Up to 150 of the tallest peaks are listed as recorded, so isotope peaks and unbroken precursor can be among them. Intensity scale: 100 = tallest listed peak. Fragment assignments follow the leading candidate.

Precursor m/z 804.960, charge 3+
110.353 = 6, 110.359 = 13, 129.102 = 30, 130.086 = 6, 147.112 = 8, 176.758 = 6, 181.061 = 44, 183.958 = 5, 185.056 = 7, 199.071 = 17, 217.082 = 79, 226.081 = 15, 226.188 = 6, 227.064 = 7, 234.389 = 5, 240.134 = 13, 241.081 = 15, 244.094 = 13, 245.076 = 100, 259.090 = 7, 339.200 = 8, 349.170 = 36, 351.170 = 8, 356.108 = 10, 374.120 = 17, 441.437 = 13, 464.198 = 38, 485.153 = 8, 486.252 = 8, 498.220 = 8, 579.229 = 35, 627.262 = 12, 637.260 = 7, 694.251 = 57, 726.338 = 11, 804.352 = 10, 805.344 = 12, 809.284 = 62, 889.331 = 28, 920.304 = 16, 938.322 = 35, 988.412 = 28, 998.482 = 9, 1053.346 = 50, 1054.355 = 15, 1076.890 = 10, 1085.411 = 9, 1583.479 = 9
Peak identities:
- y1, 147.112
- y3, 349.170
- y4, 464.198
- y5, 579.229
- y6, 694.251
- y7, 809.284
- y8, 938.322
- y9, 1053.346
- b2, 245.076
- b3, 374.120
- b7, 889.331
- b8, 988.412
- y1-H2O, 129.102
- y1-NH3, 130.086
- y8-H2O, 920.304
- b2-H2O, 227.064
- b3-H2O, 356.108
- b4-H2O, 485.153
- a2, 217.082
- int EN-H2O, 226.081
- int EE-H2O, 241.081
- int EN, 244.094
- int EE, 259.090
- int EKEV, 486.252
- y9 13C, 1054.355
Candidate sequences:
1. DEEEEKEVENEDEDDDDSDK (fairly confident, 90%)
Organism: Homo sapiens
Neutral mass: 2411.858 Da

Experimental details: The sample analysed here came from Homo sapiens. Digestion protease: trypsin. Spectra were acquired by HCD fragmentation.